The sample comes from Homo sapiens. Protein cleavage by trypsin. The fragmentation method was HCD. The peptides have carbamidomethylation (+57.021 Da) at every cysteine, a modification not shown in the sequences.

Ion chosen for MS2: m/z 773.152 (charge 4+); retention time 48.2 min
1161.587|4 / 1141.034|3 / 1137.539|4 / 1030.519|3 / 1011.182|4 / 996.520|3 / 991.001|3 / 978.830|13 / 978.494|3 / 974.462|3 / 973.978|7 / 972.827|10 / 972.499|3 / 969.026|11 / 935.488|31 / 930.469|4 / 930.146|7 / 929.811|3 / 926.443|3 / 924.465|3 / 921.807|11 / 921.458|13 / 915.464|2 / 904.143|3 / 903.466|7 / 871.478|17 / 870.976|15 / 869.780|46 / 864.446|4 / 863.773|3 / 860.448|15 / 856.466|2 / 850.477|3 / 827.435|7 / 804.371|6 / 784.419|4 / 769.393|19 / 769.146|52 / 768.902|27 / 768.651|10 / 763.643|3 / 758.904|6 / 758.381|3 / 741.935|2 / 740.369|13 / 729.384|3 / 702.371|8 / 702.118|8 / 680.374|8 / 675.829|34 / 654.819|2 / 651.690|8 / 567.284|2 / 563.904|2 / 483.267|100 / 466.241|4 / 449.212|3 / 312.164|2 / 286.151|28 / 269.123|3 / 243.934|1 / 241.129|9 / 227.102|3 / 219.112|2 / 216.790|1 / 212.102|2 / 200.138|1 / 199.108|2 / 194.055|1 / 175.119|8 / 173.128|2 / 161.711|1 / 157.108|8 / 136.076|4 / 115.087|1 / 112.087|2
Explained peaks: 112.087 Imm-R-NH3 | 136.076 Imm-Y | 157.108 y1-H2O | 175.119 y1 | 199.108 int(EP-CO) | 212.102 int(PN) | 227.102 int(EP) | 269.123 b2-NH3 | 286.151 b2 | 312.164 y3-NH3 | 466.241 y5-NH3 | 483.267 y5 | 567.284 b5 | 651.690 b18³⁺ | 675.829 y14²⁺ | 680.374 b6 | 740.369 y8 | 768.651 precursor-H2O⁴⁺ | 768.902 precursor-NH3⁴⁺ | 769.146 precursor-NH3⁴⁺+i | 769.393 precursor-NH3⁴⁺+2i | 804.371 y17²⁺ | 850.477 b8 | 869.780 b25³⁺ | 926.443 y10 | 930.469 y19-NH3²⁺ | 935.488 y28³⁺ | 972.499 b29³⁺ | 972.827 b29³⁺+i | 973.978 y20-NH3²⁺ | 978.494 y29³⁺ | 996.520 b9-NH3 | 1030.519 y21-NH3²⁺ | 1137.539 y12
Top hit: REPPSLLGYLSLRAGEGRPNGEGAEPGPGR, probability 90%
PTMs: none
Formula: C132H213N43O43
Protein match: Zinc finger protein 219 (ZNF219, Q9P2Y4)
Organism: Homo sapiens